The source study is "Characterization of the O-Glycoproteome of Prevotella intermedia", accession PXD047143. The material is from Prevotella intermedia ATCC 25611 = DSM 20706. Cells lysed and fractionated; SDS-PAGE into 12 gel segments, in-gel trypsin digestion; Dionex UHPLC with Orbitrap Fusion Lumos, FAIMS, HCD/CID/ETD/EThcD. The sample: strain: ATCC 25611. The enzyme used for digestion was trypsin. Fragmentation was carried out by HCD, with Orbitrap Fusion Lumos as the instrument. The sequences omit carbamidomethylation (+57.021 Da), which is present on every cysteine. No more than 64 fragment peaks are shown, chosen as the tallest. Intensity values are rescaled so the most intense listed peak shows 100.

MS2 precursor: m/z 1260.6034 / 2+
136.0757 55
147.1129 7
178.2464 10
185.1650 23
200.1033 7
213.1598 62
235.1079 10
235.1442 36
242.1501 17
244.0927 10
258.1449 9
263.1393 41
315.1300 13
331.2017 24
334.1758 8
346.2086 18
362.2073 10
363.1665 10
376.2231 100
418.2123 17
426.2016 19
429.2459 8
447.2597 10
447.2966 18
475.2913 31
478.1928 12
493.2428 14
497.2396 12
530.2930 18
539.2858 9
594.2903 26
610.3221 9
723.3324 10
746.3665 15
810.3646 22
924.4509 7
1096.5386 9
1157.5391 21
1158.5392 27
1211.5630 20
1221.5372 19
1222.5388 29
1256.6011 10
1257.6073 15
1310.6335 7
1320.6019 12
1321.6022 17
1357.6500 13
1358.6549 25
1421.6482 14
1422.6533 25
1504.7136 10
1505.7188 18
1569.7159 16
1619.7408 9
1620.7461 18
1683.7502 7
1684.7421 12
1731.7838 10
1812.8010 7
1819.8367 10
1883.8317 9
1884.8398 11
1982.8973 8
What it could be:
  LVYVYAQDFTVN(-17.03)GGSLSETM(+15.99)AQK (0.70)
Neutral mass: 2519.192 Da
Matched peaks:
136.0757	imm. Y
147.1129	y1
185.1650	a2
213.1598	b2
258.1449	y2-NH3
315.1300	int AQD
334.1758	int VYA
346.2086	y3
362.2073	int VYV
363.1665	int YAQ
376.2231	b3
426.2016	int YVY
429.2459	y4-CH4SO
447.2966	a4
475.2913	b4
478.1928	int YAQD
493.2428	y4
497.2396	int YVYA
530.2930	y5-CH4SO
594.2903	y5
723.3324	y6
746.3665	y7-CH4SO
810.3646	y7
1157.5391	y12-CH4SO
1158.5392	y12-CH4SO M+1
1221.5372	y12
1222.5388	y12 M+1
1256.6011	y13-CH4SO
1257.6073	y13-CH4SO M+1
1320.6019	y13
1321.6022	y13 M+1
1357.6500	y14-CH4SO
1421.6482	y14
1683.7502	y16
1684.7421	y16 M+1